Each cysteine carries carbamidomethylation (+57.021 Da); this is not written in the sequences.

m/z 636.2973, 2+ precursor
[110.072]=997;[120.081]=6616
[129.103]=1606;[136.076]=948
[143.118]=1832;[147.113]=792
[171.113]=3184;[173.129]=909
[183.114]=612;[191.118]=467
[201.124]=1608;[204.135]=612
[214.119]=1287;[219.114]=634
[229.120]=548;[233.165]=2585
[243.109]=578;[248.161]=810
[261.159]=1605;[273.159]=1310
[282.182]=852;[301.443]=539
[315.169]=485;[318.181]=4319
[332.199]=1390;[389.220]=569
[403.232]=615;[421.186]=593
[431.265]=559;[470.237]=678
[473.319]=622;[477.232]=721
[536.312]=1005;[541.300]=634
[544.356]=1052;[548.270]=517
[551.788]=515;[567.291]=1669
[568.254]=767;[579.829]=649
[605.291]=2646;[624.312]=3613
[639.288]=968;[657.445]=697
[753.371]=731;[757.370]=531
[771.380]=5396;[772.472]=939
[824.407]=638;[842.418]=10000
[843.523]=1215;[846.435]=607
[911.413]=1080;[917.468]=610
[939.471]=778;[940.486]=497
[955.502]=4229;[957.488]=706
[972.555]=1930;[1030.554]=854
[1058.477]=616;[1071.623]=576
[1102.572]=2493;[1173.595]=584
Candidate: VNFGSYIN[Deamidated]DNK, probability 35% / anything else, probability 65%
Measured neutral mass: 1270.580 Da
Fragment matches:
120.08  immonium F
129.10  y1-H2O
261.16  y2
214.12  b2
911.41  y8
136.08  immonium Y
147.11  y1
1058.48  y9

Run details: Sample: Danio rerio. Sample conditions: material: gastrointestinal tract. Enzyme: trypsin. Tandem mass spectra were obtained on Q Exactive HF by means of HCD fragmentation.